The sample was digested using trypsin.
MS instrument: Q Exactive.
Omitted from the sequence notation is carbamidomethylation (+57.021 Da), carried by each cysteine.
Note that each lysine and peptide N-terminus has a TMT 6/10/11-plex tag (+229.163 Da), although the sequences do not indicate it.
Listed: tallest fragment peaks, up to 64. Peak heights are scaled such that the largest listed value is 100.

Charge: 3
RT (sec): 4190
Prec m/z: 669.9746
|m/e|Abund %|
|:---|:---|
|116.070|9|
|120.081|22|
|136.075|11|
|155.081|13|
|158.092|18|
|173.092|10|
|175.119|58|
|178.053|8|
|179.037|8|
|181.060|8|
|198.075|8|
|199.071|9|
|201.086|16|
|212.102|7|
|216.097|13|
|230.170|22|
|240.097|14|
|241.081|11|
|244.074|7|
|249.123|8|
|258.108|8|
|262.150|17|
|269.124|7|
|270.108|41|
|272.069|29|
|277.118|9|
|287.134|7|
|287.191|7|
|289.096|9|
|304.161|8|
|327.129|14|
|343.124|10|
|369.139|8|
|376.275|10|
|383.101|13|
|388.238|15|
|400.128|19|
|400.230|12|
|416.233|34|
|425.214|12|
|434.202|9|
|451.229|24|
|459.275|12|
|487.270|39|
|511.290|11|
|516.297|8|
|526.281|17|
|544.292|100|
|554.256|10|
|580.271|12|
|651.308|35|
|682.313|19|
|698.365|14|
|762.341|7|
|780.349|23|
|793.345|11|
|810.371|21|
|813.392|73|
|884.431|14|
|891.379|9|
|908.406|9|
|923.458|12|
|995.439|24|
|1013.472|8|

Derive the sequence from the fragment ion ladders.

From precursor m/z 669.9746 and charge 3+, the neutral mass comes to 2006.902 Da.

From a start of water plus a proton (19.018), the y ions read from the C-terminal end:
y1 175.119: +156.101 = R
y2 304.161: +129.042 = E
y3 451.229: +147.068 = F
y4 580.271: +129.042 = E
y5 651.308: +71.037 = A
y6 780.349: +129.041 = E
y7 908.406: +128.057 = Q
y8 995.439: +87.033 = S
Gap from the last y ion to MH+: 1012.47 = an unread stretch

b ladder, starting at 1.007 for a proton, read from the N-terminus:
b1 287.191: +286.184 = G with the terminal +229.16
b2 416.233: +129.042 = E
b3 487.270: +71.037 = A
b4 544.292: +57.022 = G
b6 698.365: +154.073 = tentatively G + P, order unknown
b7 813.392: +115.027 = D
b8 884.431: +71.039 = A
b9 1013.472: +129.041 = E

What the steps support is GEAG{154.073}DAESQEAEFER; they leave the rest open.

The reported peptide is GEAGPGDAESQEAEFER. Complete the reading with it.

154.073 = PG (calculated 154.074)
The peptide's calculated mass is 2006.902 Da.

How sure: firm
What each peak is: 544.292 -> b4, 813.392 -> b7, 175.119 -> y1, 270.108 -> internal-PGD, 487.270 -> b3, 651.308 -> y5, 416.233 -> b2, 995.439 -> y8, 451.229 -> y3, 780.349 -> y6, 230.170 -> intact tag, 120.081 -> imm(F), 158.092 -> y1-NH3, 526.281 -> b4-H2O, 201.086 -> internal-EA, 388.238 -> a2, 240.097 -> internal-QE-H2O, 698.365 -> b6, 327.129 -> internal-GPGD, 884.431 -> b8, 216.097 -> internal-SQ, 155.081 -> internal-GP, 580.271 -> y4, 459.275 -> a3, 173.092 -> internal-EA-CO, 891.379 -> y7-NH3, 277.118 -> internal-EF, 434.202 -> y3-NH3, 908.406 -> y7, 258.108 -> internal-QE, 516.297 -> a4, 304.161 -> y2, 1013.472 -> b9, 249.123 -> internal-EF-CO, 287.191 -> b1, 287.134 -> y2-NH3, 212.102 -> internal-GPG, 762.341 -> y6-H2O